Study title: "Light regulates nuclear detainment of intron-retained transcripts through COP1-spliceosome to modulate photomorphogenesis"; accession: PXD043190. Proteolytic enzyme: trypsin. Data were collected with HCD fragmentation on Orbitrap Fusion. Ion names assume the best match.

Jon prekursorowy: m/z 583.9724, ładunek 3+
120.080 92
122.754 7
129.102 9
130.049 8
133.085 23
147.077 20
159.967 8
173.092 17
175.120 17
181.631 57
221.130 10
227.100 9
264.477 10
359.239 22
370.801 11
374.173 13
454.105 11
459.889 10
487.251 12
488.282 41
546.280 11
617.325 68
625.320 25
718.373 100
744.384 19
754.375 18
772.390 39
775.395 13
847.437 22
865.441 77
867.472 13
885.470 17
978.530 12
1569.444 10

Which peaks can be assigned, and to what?
mz,ion
175.12,y1 +R
359.24,y3 +AL
488.28,y4 +E
617.33,y5 +E
718.37,y6 +T
865.44,y7 +F
978.53,y8 +L
546.28,y14^3
625.32,b6
772.39,b7 +F
885.47,b8 +L
847.44,y7-H2O
754.38,b7-H2O
374.17,internal-PEF
120.08,F immonium

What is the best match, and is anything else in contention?
LPTSPEFLFTEEALR
Reliability: near certain